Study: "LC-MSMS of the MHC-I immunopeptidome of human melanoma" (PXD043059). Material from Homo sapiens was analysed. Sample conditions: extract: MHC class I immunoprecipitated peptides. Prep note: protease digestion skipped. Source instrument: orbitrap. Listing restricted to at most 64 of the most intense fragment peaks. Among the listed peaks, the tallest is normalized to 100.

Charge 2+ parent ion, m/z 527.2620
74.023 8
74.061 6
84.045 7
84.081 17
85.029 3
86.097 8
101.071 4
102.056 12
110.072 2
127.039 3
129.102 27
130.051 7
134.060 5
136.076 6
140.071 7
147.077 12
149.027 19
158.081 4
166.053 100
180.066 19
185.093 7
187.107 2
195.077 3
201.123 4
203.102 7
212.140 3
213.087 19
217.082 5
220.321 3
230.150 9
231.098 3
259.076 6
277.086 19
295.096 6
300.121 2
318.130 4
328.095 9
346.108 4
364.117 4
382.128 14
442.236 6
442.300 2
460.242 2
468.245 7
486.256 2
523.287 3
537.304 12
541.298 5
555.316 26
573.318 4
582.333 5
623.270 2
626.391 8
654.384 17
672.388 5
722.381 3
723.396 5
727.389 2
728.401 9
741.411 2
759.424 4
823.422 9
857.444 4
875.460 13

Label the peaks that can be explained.
166.053 = y1 | 295.096 = y2 | 382.128 = y3 | 722.381 = y6 | 823.422 = y7 | 231.098 = b2 | 460.242 = b4 | 573.318 = b5 | 672.388 = b6 | 759.424 = b7 | 277.086 = y2-H2O | 318.130 = y3-CH4SO | 364.117 = y3-H2O | 213.087 = b2-H2O | 442.236 = b4-H2O | 555.316 = b5-H2O | 654.384 = b6-H2O | 741.411 = b7-H2O | 102.056 = a1 | 203.102 = a2 | 187.107 = int(VS) | 212.140 = int(TK-H2O) | 217.082 = int(SE) | 230.150 = int(TK) | 442.300 = int(TKIV) | 74.061 = Imm-T | 84.045 = Imm-E-H2O | 84.081 = Imm-K-NH3 | 86.097 = Imm-L/I

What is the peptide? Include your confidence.
ETTKIVSEM[+15.9949] (99%)

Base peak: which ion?
m/z 166.053 is identified as y1, representing the last residue (M), charge 1+.

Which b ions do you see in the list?
b2, b4, b5, b6 and b7.

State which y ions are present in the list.
y1, y2, y3, y6 and y7.

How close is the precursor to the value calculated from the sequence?
theoretical_mz=527.2603; error=+3.3 ppm.